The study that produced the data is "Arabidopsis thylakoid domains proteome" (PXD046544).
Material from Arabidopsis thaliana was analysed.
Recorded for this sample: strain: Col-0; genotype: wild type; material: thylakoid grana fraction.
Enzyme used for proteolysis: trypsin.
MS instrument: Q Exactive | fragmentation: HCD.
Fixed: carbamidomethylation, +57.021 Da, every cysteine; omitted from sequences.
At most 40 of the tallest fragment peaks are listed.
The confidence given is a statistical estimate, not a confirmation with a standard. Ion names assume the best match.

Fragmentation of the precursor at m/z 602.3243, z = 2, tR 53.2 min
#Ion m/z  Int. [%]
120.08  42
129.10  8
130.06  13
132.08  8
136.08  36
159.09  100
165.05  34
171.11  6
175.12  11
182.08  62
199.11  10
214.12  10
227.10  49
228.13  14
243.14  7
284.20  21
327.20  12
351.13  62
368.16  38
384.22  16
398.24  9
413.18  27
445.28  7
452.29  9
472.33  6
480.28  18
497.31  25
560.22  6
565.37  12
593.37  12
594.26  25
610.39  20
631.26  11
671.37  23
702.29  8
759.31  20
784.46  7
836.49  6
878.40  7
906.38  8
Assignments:
ion	m/z
y1	182.08
y2	368.16
y4	594.26
b2	171.11
b3	284.20
b6	610.39
b8	836.49
b6-NH3	593.37
int. INV	327.20
int. GIIN	398.24
int. PEW	413.18
Imm-Y	136.08
Imm-W	159.09
Potential peptides: {"IGIINVPEWY": "almost certain"}
Elemental formula: C59H86N12O15; Precursor mass error: +0.4 ppm; Backbone bonds with an ion: 5 of 9; Neutral mass: 1202.634 Da; Cleavage: one end was not made by the enzyme